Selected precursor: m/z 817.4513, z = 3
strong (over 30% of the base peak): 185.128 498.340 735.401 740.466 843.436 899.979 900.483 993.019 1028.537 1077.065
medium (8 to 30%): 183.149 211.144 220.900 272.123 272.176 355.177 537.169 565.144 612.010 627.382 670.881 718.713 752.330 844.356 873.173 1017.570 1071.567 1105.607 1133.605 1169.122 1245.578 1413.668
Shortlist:
1. IALPAWLTDERLSEDIEPLLR (prob. 0.99)
Precursor error: +4.2 ppm; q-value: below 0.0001; Protein's organism: Chlorobaculum tepidum; Neutral mass: 2449.332 Da; Order not shown by the fragments: T8-D9, R11-L12, S13-D15, P18-R21
Assigned peaks: internal LP-CO = 183.149, b2 = 185.128, internal LP = 211.144, internal PAW = 355.177, y4 = 498.340, y5 = 627.382, y11^2 = 670.881, y12^2 = 735.401, y6 = 740.466, y14^2 = 843.436, y15^2 = 899.979, y15^2 13C = 900.483, y16^2 = 993.019, y17^2 = 1028.537, y9 = 1071.567, y18^2 = 1077.065, y19^2 = 1133.605, y20^2 = 1169.122

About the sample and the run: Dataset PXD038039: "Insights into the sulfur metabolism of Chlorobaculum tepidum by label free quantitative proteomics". Biological source: Chlorobaculum tepidum TLS. Experimental condition: material: whole cell lysate; time: 40 hours post incubation. Proteins were digested with trypsin. Peptides were fragmented with HCD.